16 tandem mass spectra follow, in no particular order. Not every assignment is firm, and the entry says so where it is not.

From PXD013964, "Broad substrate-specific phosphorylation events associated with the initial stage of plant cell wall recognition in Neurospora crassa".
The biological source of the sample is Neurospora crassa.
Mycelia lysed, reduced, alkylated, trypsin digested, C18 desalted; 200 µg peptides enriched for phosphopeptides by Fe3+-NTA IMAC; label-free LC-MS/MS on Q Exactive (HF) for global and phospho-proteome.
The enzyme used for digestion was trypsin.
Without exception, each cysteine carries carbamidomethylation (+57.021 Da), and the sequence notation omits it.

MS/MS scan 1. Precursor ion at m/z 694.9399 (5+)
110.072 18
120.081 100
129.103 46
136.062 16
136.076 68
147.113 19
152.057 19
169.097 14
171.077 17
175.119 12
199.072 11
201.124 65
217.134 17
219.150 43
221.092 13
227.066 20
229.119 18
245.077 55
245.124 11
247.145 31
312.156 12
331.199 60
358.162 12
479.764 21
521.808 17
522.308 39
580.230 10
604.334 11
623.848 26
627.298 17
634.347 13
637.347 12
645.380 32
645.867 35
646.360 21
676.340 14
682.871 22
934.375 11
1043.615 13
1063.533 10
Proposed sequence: unknown
Precursor neutral mass: 3469.663 Da

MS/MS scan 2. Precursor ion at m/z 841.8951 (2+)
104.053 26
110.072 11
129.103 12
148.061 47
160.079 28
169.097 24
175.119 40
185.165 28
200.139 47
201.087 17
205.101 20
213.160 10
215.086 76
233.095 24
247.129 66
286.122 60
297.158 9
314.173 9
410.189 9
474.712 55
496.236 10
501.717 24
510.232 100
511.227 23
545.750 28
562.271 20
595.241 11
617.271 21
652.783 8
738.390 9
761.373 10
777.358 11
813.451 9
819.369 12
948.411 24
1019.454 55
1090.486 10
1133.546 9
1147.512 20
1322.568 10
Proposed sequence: MTAPAQQHQEEAIVE isolated at M+1 - fair
Precursor neutral mass: 1681.776 Da (M+1 peak)
Fragment ions: 148.06 [y1] | 247.13 [y2] | 233.10 [b2] | 1322.57 [b12] | 215.09 [b2-H2O] | 286.12 [b3-H2O] | 617.27 [b11-H2O^2] | 652.78 [b12-H2O^2] | 205.10 [a2] | 297.16 [internal-PAQ] | 314.17 [internal-EAI] | 562.27 [internal-PAQQH] | 104.05 [imm. M] | 110.07 [imm. H]

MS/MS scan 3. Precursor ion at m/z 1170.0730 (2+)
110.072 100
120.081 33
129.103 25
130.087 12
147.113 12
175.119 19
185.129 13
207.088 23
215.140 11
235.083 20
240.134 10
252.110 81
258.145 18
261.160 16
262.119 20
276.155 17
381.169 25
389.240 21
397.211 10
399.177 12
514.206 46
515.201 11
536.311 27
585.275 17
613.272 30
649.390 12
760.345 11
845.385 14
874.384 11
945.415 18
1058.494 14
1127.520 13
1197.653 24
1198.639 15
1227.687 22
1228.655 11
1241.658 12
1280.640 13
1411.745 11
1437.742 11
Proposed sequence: HNFDVFNALSLMDNALFLEK isolated at M+1 - good
PTMs: none; Backbone bonds with an ion: 13 of 19; Species: Neurospora crassa; Precursor neutral mass: 2338.131 Da (M+1 peak)
Fragment ions: 147.11 [y1] | 276.16 [y2] | 389.24 [y3] | 536.31 [y4] | 649.39 [y5] | 1280.64 [y11] | 252.11 [b2] | 399.18 [b3] | 514.21 [b4] | 613.27 [b5] | 760.35 [b6] | 874.38 [b7] | 945.42 [b8] | 1058.49 [b9] | 845.39 [b15^2] | 129.10 [y1-H2O] | 130.09 [y1-NH3] | 258.15 [y2-H2O] | 235.08 [b2-NH3] | 381.17 [b3-H2O] | 1127.52 [b10-H2O] | 585.28 [a5] | 185.13 [internal-AL] | 261.16 [internal-LF] | 262.12 [internal-NF] | 110.07 [imm. H] | 120.08 [imm. F]

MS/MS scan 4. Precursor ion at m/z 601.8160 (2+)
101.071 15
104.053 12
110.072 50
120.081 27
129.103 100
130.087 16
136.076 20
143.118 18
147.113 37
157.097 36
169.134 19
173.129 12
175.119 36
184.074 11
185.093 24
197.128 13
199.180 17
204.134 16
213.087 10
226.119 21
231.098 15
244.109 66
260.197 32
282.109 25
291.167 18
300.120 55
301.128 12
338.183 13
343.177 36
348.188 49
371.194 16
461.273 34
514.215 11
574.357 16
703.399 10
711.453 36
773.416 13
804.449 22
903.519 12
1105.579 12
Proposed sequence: PSDVTEIIGSGK - firm
PTMs: none; Precursor mass error: -1.3 ppm; Backbone bonds with an ion: 11 of 11; Species: Neurospora crassa; Precursor neutral mass: 1201.617 Da
Fragment ions: 147.11 [y1] | 204.13 [y2] | 291.17 [y3] | 348.19 [y4] | 461.27 [y5] | 574.36 [y6] | 703.40 [y7] | 804.45 [y8] | 903.52 [y9] | 1105.58 [y11] | 185.09 [b2] | 300.12 [b3] | 129.10 [y1-H2O] | 130.09 [y1-NH3] | 282.11 [b3-H2O] | 157.10 [a2]

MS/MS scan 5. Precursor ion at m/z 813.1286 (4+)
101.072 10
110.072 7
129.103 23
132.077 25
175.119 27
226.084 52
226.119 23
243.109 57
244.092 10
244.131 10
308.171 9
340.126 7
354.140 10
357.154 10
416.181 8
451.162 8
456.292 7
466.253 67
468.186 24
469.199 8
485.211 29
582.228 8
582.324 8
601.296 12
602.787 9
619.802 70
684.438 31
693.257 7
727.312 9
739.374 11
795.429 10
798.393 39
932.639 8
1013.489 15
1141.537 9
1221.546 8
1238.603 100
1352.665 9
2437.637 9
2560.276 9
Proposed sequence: NQNQNQNQNQAQDQTAALPQSQGFQPGHR isolated at M+2 - tentative; or NQNQNQNQN[Deamidated]QAQDQTAALPQSQGFQPGHR isolated at M+1 - speculative; or NQNQNQN[Deamidated]QNQAQDQTAALPQSQGFQPGHR isolated at M+1 - speculative
A deamidated peptide is hard to tell from a heavier isotope of the unmodified one.
Precursor neutral mass: 3248.485 Da (M+2 peak)
Fragment ions (first sequence): 175.12 [y1] | 466.25 [y4] | 798.39 [y7] | 1013.49 [y9] | 1238.60 [y11] | 619.80 [y11^2] | 243.11 [b2] | 357.15 [b3] | 485.21 [b4] | 727.31 [b6] | 226.08 [b2-NH3] | 340.13 [b3-NH3] | 468.19 [b4-NH3] | 582.23 [b5-NH3] | 226.12 [internal-PQ] | 244.09 [internal-QD] | 244.13 [internal-TAA] | 416.18 [internal-DQTA] | 101.07 [imm. Q] | 110.07 [imm. H]

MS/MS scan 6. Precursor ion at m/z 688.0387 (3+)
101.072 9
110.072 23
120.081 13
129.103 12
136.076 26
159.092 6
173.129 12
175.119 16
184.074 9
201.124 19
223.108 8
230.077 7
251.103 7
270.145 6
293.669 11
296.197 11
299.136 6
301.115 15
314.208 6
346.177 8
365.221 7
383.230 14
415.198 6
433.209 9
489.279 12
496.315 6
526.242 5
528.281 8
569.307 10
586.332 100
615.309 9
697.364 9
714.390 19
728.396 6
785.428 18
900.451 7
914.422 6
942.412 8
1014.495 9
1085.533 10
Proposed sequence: YSLSLLSIVANDAQPSNIR isolated at M+1 - firm
PTMs: none; Backbone bonds with an ion: 9 of 18; Species: Neurospora crassa; Precursor neutral mass: 2061.094 Da (M+1 peak)
Fragment ions: 175.12 [y1] | 489.28 [y4] | 586.33 [y5] | 293.67 [y5^2] | 714.39 [y6] | 785.43 [y7] | 900.45 [y8] | 1014.50 [y9] | 1085.53 [y10] | 251.10 [b2] | 569.31 [y5-NH3] | 697.36 [y6-NH3] | 346.18 [b3-H2O] | 433.21 [b4-H2O] | 223.11 [a2] | 173.13 [internal-SL-CO] | 201.12 [internal-SL] | 230.08 [internal-ND] | 296.20 [internal-LSL-H2O] | 299.14 [internal-PSN] | 301.12 [internal-AND] | 314.21 [internal-LSL] | 101.07 [imm. Q] | 136.08 [imm. Y]

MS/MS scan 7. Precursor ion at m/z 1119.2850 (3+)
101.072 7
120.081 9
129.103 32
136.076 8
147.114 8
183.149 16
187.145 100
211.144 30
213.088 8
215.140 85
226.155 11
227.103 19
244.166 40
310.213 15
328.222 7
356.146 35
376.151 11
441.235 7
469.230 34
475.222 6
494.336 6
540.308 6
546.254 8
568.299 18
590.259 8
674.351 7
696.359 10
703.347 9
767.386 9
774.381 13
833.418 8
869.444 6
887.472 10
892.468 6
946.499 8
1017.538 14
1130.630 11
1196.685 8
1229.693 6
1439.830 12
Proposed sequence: TILPEELVQAFKPDYVAPLVLALCSDKVPK isolated at M+2 - fair; or TILPEELVQ[Deamidated]AFKPDYVAPLVLALCSDKVPK isolated at M+1 - speculative
A deamidated peptide is hard to tell from a heavier isotope of the unmodified one.
Species: Neurospora crassa; Precursor neutral mass: 3354.833 Da (M+2 peak)
Fragment ions (first sequence): 147.11 [y1] | 244.17 [y2] | 833.42 [y7] | 946.50 [y8] | 1017.54 [y9] | 1130.63 [y10] | 1229.69 [y11] | 1439.83 [y13] | 215.14 [b2] | 328.22 [b3] | 129.10 [y1-H2O] | 226.16 [y2-H2O] | 310.21 [b3-H2O] | 187.15 [a2] | 183.15 [internal-LP-CO] | 211.14 [internal-LP] | 213.09 [internal-PD] | 227.10 [internal-PE] | 356.15 [internal-PEE] | 376.15 [internal-PDY] | 469.23 [internal-LPEE] | 475.22 [internal-PDYV] | 494.34 [internal-PLVLA] | 546.25 [internal-PDYVA] | 568.30 [internal-PEELV] | 696.36 [internal-PEELVQ] | 101.07 [imm. Q] | 120.08 [imm. F] | 136.08 [imm. Y]

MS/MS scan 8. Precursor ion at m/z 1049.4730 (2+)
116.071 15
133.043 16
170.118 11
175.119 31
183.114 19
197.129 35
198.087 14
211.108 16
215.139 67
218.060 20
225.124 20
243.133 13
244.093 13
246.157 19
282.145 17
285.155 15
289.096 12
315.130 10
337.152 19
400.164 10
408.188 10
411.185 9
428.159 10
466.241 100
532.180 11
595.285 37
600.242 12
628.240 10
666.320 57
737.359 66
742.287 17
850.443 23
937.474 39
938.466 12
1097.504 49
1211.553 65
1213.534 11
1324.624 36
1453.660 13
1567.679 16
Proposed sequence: E[Methyl]VGCANELNCSLAAEGYAR - good
PTMs: methylation on E1; Precursor mass error: +2.8 ppm; Backbone bonds with an ion: 13 of 18; Species: Neurospora crassa; Precursor neutral mass: 2096.931 Da
Fragment ions: 175.12 [y1] | 246.16 [y2] | 466.24 [y4] | 595.29 [y5] | 666.32 [y6] | 737.36 [y7] | 850.44 [y8] | 937.47 [y9] | 1097.50 [y10] | 1211.55 [y11] | 1324.62 [y12] | 1453.66 [y13] | 243.13 [b2] | 225.12 [b2-H2O] | 282.15 [b3-H2O] | 628.24 [b6-NH3] | 116.07 [a1] | 215.14 [a2] | 218.06 [internal-GC] | 244.09 [internal-NE] | 289.10 [internal-GCA] | 315.13 [internal-ANE] | 133.04 [imm. C(cam)]

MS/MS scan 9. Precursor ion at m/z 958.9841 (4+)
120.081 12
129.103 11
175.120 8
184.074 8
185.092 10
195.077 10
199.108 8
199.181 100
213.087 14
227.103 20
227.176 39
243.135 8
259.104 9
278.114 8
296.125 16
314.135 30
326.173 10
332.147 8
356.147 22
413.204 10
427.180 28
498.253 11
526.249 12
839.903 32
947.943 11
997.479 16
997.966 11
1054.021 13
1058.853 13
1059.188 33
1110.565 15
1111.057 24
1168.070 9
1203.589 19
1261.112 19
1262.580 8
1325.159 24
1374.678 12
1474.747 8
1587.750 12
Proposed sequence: LIETTVPEEAVKDADILVTDTWVSMGQEAETQRR isolated at M+2 - good
PTMs: none; Backbone bonds with an ion: 14 of 33; Species: Neurospora crassa; Precursor neutral mass: 3831.907 Da (M+2 peak)
Fragment ions: 175.12 [y1] | 839.90 [y14^2] | 947.94 [y16^2] | 997.48 [y17^2] | 1054.02 [y18^2] | 1110.57 [y19^2] | 1168.07 [y20^2] | 1203.59 [y21^2] | 1261.11 [y22^2] | 1325.16 [y23^2] | 1374.68 [y24^2] | 1474.75 [y26^2] | 1058.85 [y28^3] | 227.18 [b2] | 199.18 [a2] | 199.11 [internal-PE-CO] | 227.10 [internal-PE] | 243.14 [internal-IE] | 314.14 [internal-ETT-H2O] | 326.17 [internal-VPE] | 332.15 [internal-ETT] | 356.15 [internal-PEE] | 526.25 [internal-PEEAV] | 1059.19 [y28^3+i] | 1111.06 [y19^2+i]

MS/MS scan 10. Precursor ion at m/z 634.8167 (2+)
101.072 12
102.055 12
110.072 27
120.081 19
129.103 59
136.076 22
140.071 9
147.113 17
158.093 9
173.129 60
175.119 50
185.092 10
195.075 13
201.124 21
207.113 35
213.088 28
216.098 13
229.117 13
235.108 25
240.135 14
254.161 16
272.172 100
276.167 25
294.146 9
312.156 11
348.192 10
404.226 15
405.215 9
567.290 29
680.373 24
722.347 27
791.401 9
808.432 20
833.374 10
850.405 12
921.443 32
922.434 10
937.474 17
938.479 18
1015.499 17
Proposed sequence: SFIAQGPYE[Methyl]SR - tentative
Precursor neutral mass: 1267.619 Da
Fragment ions: 175.12 [y1] | 722.35 [y6] | 850.41 [y7] | 921.44 [y8] | 235.11 [b2] | 348.19 [b3] | 158.09 [y1-NH3] | 833.37 [y7-NH3] | 207.11 [a2] | 101.07 [imm. Q] | 120.08 [imm. F] | 136.08 [imm. Y]

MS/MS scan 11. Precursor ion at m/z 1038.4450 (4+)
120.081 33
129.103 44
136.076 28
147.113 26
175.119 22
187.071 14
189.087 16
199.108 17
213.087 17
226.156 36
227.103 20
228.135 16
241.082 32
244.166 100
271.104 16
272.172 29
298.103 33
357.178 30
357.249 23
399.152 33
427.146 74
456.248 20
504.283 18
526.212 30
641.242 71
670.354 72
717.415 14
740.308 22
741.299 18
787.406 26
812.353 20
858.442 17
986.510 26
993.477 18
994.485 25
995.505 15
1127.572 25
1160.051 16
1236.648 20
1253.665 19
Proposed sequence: SNSYPTSWNPSSQVSMPHNPGSTSY[Phospho]PTTSMAGPEPYPK isolated at M+2 - speculative; or SNS[Phospho]YPTSWN[Deamidated]PSSQVSMPHNPGSTSYPTTSMAGPEPYPK isolated at M+1 - speculative; or SNS[Phospho]YPTSWNPSSQVSMPHN[Deamidated]PGSTSYPTTSMAGPEPYPK isolated at M+1 - speculative; or SNS[Phospho]YPTSWNPSSQVSMPHNPGSTSYPTTSMAGPEPYPK isolated at M+2 - speculative
Precursor neutral mass: 4149.751 Da (M+2 peak)
Fragment ions (first sequence): 147.11 [y1] | 244.17 [y2] | 504.28 [y4] | 787.41 [y7] | 858.44 [y8] | 129.10 [y1-H2O] | 226.16 [y2-H2O] | 357.18 [y6-NH3^2] | 271.10 [b3-H2O] | 136.08 [imm. Y]

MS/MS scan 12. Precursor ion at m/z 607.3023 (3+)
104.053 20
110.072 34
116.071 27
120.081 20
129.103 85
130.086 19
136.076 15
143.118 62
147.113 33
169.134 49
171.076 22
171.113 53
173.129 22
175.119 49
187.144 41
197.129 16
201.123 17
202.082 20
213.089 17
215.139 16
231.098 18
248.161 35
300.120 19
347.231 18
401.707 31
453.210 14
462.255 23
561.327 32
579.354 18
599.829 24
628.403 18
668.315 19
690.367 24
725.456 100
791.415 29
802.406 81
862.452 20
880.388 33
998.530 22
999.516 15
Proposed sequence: IGKGDAE[Methyl]DSAATEVDVTK - tentative; or IGKGD[Methyl]AEDSAATEVDVTK - speculative; or IGKGDAED[Methyl]SAATEVDVTK - speculative; or IGK[Methyl]GDAEDSAATEVDVTK - speculative
Positional isomers that this scan does not fully resolve.
Species: Neurospora crassa; Precursor neutral mass: 1818.885 Da
Fragment ions (first sequence): 147.11 [y1] | 248.16 [y2] | 347.23 [y3] | 462.26 [y4] | 561.33 [y5] | 690.37 [y6] | 791.42 [y7] | 862.45 [y8] | 171.11 [b2] | 129.10 [y1-H2O] | 130.09 [y1-NH3] | 116.07 [y2-NH3^2] | 143.12 [a2]

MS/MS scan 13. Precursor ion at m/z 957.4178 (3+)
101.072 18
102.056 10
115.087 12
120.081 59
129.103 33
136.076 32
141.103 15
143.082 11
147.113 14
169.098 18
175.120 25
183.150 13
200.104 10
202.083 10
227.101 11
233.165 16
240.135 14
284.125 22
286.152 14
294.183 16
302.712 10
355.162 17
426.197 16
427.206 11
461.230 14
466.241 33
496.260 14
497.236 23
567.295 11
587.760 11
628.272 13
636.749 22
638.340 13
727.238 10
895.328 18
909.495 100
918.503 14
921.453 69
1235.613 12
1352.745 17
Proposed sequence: SRNS[Phospho]SDSVSSNAAQYGSGIPADAAAMFK isolated at M+1 - tentative; or S[Phospho]RNSSDSVSSNAAQYGSGIPADAAAMFK isolated at M+1 - speculative; or SRNSS[Phospho]DSVSSNAAQYGSGIPADAAAMFK isolated at M+1 - speculative
Positional isomers that this scan does not fully resolve.
Precursor neutral mass: 2869.232 Da (M+1 peak)
Fragment ions (first sequence): 147.11 [y1] | 294.18 [y2] | 496.26 [y4] | 567.30 [y5] | 638.34 [y6] | 921.45 [y9] | 461.23 [y9^2] | 1235.61 [y13] | 727.24 [b6] | 636.75 [b12^2] | 129.10 [y1-H2O] | 427.21 [b4-H3PO4] | 895.33 [b8-H2O] | 587.76 [b12-H3PO4^2] | 202.08 [internal-GSG] | 284.13 [internal-PAD] | 355.16 [internal-PADA] | 426.20 [internal-PADAA] | 497.24 [internal-PADAAA] | 101.07 [imm. Q] | 120.08 [imm. F] | 136.08 [imm. Y]

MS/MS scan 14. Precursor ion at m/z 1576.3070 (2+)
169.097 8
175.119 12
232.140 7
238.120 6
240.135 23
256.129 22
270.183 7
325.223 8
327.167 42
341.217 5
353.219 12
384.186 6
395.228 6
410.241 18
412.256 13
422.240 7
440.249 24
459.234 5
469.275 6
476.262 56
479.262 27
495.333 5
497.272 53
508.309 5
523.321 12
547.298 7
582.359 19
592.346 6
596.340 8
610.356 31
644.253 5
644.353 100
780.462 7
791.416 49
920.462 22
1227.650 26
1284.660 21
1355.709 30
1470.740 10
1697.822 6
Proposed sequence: SPAALGIVAQSSN[Deamidated]TGVNIDAGPPIEFPAPFGR - speculative; or SPAALGIVAQSSNTGVNIDAGPPIEFPAPFGR isolated at M+1 - speculative; or SPAALGIVAQSSNTGVN[Deamidated]IDAGPPIEFPAPFGR - speculative; or SPAALGIVAQ[Deamidated]SSNTGVNIDAGPPIEFPAPFGR - speculative
A deamidated peptide is hard to tell from a heavier isotope of the unmodified one.
Species: Neurospora crassa; Precursor neutral mass: 3150.599 Da
Fragment ions (first sequence): 175.12 [y1] | 232.14 [y2] | 476.26 [y4] | 547.30 [y5] | 644.35 [y6] | 791.42 [y7] | 920.46 [y8] | 1227.65 [y11] | 1355.71 [y13] | 1470.74 [y14] | 256.13 [b3] | 327.17 [b4] | 440.25 [b5] | 497.27 [b6] | 610.36 [b7] | 780.46 [b9] | 459.23 [y4-NH3] | 238.12 [b3-H2O] | 422.24 [b5-H2O] | 479.26 [b6-H2O] | 592.35 [b7-H2O] | 412.26 [a5] | 469.28 [a6] | 582.36 [a7] | 169.10 [internal-PA] | 240.14 [internal-PAA] | 270.18 [internal-GIV] | 341.22 [internal-GIVA] | 353.22 [internal-PAAL] | 410.24 [internal-PAALG] | 523.32 [internal-PAALGI]

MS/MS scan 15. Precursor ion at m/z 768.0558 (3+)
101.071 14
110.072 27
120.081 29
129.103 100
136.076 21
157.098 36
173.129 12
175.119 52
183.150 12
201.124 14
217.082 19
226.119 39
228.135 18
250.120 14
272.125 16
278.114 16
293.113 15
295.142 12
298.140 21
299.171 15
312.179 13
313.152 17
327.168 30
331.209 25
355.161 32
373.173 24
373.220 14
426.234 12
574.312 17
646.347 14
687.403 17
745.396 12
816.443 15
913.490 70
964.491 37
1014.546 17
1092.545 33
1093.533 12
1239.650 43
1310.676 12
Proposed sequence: GVDTVINYEAPQTPEIYVHR isolated at M+1 - good
PTMs: none; Backbone bonds with an ion: 12 of 19; Species: Neurospora crassa; Precursor neutral mass: 2301.146 Da (M+1 peak)
Fragment ions: 175.12 [y1] | 312.18 [y2] | 574.31 [y4] | 687.40 [y5] | 816.44 [y6] | 913.49 [y7] | 1014.55 [y8] | 1239.65 [y10] | 1310.68 [y11] | 157.10 [b2] | 272.13 [b3] | 373.17 [b4] | 355.16 [b4-H2O] | 129.10 [a2] | 173.13 [internal-TV-CO] | 201.12 [internal-TV] | 217.08 [internal-DT] | 226.12 [internal-PQ] | 228.14 [internal-IN] | 250.12 [internal-NY-CO] | 278.11 [internal-NY] | 293.11 [internal-YE] | 298.14 [internal-EAP] | 327.17 [internal-PQT] | 101.07 [imm. Q] | 110.07 [imm. H] | 136.08 [imm. Y]

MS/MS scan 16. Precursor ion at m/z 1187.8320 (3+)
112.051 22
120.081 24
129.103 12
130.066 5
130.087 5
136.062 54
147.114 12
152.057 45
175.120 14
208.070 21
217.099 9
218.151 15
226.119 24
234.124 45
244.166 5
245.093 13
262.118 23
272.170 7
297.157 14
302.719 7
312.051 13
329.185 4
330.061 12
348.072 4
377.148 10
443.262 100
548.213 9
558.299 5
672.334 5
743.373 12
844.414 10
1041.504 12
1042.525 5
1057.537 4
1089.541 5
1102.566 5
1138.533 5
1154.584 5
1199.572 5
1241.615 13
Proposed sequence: NFDNGPSGSNEGHQNLS[Phospho]GQSISLS[Phospho]QTANDPQAK isolated at M+2 - speculative; or NFDNGPS[Phospho]GSNEGHQNLSGQSISLS[Phospho]QTANDPQAK isolated at M+2 - speculative; or NFDNGPSGSNEGHQNLSGQS[Phospho]ISLS[Phospho]QTANDPQAK isolated at M+2 - speculative; or NFDNGPSGS[Phospho]NEGHQNLSGQSISLS[Phospho]QTANDPQAK isolated at M+2 - speculative
Positional isomers that this scan does not fully resolve.
Precursor neutral mass: 3560.474 Da (M+2 peak)
Fragment ions (first sequence): 147.11 [y1] | 218.15 [y2] | 443.26 [y4] | 558.30 [y5] | 672.33 [y6] | 743.37 [y7] | 844.41 [y8] | 262.12 [b2] | 377.15 [b3] | 548.21 [b5] | 129.10 [y1-H2O] | 130.09 [y1-NH3] | 329.19 [y3-NH3] | 1041.50 [y10-H3PO4] | 1154.58 [y11-H3PO4] | 1241.62 [y12-H3PO4] | 245.09 [b2-NH3] | 234.12 [a2] | 226.12 [internal-PQ] | 297.16 [internal-PQA] | 120.08 [imm. F]